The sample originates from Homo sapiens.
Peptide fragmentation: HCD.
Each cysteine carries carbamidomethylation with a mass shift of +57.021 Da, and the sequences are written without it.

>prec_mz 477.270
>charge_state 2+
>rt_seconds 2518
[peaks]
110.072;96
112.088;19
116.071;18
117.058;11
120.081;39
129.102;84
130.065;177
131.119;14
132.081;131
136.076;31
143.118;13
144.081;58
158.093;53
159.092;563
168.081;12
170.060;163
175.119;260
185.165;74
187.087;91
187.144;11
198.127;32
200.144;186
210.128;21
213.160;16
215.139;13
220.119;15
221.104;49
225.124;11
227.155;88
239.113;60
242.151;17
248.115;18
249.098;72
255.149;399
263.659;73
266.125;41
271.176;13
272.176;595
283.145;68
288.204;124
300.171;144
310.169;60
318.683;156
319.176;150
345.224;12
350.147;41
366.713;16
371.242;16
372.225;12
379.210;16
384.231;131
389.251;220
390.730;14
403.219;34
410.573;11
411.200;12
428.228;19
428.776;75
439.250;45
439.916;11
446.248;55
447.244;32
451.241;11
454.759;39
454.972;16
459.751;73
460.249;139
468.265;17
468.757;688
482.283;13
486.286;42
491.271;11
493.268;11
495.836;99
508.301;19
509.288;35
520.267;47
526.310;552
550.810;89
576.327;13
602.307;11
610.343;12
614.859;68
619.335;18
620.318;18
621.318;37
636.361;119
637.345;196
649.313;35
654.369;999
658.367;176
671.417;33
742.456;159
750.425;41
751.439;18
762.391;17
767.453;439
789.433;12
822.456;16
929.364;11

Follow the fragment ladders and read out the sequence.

Precursor record: m/z 477.270 | charge 2+ | neutral mass 952.525 Da.

y ions read from the C-terminal end; the starting point is water plus a proton (19.018):
y1 175.119: +156.101 = R
y2 288.204: +113.085 = L/I
y3 389.251: +101.047 = T
y4 526.310: +137.059 = H
y5 654.369: +128.059 = Q
y6 767.453: +113.084 = L/I
Difference between MH+ and the last y ion: 186.08 = W

b series, N-terminal residue first, counted from a proton (1.007):
b2 300.171: +299.164 = tentatively L/I + W, order unknown
b3 428.228: +128.057 = Q

The matching peptide is WLQHTLR; 952.524 Da is its calculated mass. The ladders do not distinguish L from I.

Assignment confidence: 99%
Fragment annotation: immonium H at 110.072, immonium R-NH3 at 112.088, y1-NH3 at 158.093, immonium W at 159.092, y1 at 175.119, internal-TL-CO at 187.144, internal-TL at 215.139, internal-HT-H2O at 221.104, internal-HT at 239.113, internal-LQ at 242.151, y4(2+) at 263.659, internal-QH at 266.125, y2-NH3 at 271.176, a2 at 272.176, b4(2+) at 283.145, y2 at 288.204, b2 at 300.171, y5-H2O(2+) at 318.683, y5-NH3(2+) at 319.176, y3-H2O at 371.242, y3-NH3 at 372.225, internal-LQH at 379.210, y6(2+) at 384.231, y3 at 389.251, b3-NH3 at 411.200, b3 at 428.228, parent-H2O(2+) at 468.265, parent-NH3(2+) at 468.757, y4-H2O at 508.301, y4-NH3 at 509.288, y4 at 526.310, y5-H2O at 636.361, y5-NH3 at 637.345, b5-NH3 at 649.313, y5 at 654.369, y6-NH3 at 750.425, b6-NH3 at 762.391, y6 at 767.453